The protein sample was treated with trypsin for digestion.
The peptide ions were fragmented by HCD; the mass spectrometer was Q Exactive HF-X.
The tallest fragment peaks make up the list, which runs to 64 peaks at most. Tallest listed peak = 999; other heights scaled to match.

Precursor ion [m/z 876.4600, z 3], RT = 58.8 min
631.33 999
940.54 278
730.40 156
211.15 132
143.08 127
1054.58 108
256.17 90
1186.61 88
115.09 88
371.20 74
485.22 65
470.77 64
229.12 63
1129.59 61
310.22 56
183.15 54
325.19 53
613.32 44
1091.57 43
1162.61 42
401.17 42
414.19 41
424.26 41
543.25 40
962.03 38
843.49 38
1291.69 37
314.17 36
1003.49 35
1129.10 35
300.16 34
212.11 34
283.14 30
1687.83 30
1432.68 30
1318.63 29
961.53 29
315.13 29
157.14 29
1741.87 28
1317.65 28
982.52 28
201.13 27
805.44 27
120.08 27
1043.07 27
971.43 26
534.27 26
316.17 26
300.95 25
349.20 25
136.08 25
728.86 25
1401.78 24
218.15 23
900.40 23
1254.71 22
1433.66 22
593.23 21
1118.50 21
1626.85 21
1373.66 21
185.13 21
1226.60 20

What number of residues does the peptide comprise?
27 residues in total.

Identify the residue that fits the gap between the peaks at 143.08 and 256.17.
The gap is 113.09, which matches leucine or isoleucine (L/I), residue mass 113.08.

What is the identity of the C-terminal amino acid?
K (lysine).

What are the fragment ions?
218.15 y2 +AK; 349.20 y3 +M; 534.27 y6 +GGA; 631.33 y7 +P; 316.17 y7^2+; 730.40 y8 +V; 843.49 y9 +L; 940.54 y10 +P; 470.77 y10^2+; 1054.58 y11 +N; 1254.71 y13 +TV; 1401.78 y14 +F; 805.44 y16^2+ +HA; 961.53 y20^2+; 1043.07 y21^2+ +Y; 1129.10 y23^2+ +GD; 1186.61 y24^2+ +D; 143.08 b2 +AA; 256.17 b3 +I; 371.20 b4 +D; 543.25 b6 +GD; 1226.60 b13; 1373.66 b14 +F; 1687.83 b17 +TVN; 201.13 y2-17; 1091.57 y22-18^2+; 728.86 b15-18^2+; 115.09 a2; 157.14 int. AI-28; 183.15 int. PL-28; 185.13 int. AI; 211.15 int. PL; 212.11 int. NP; 229.12 int. ID; 283.14 int. PGGA; 300.16 int. AID; 310.22 int. PLV; 325.19 int. NPL; 401.17 int. IDGD; 414.19 int. PGGAM; 424.26 int. VNPL; 485.22 int. PGGAMA; 120.08 imm(F); 136.08 imm(Y); 962.03 y20^2+ iso1; 1129.59 y23^2+ iso1

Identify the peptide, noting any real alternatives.
  AAIDGDYGAALHAFTVNPLVPGGAMAK (prob. 0.99)

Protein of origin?
6-phospho-beta-glucosidase (CKN69_06960, A0A2R8A363, Carnobacterium divergens), residues 396 to 422 (not unique: other genes encoding it, 1).

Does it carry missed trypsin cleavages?
None were missed.

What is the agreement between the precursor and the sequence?
m/z (calc) = 876.4477; error = +14.0 ppm.

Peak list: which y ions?
y2, y3, y6, y7, y8, y9, y10, y11, y13, y14, y16, y20, y21, y23 and y24.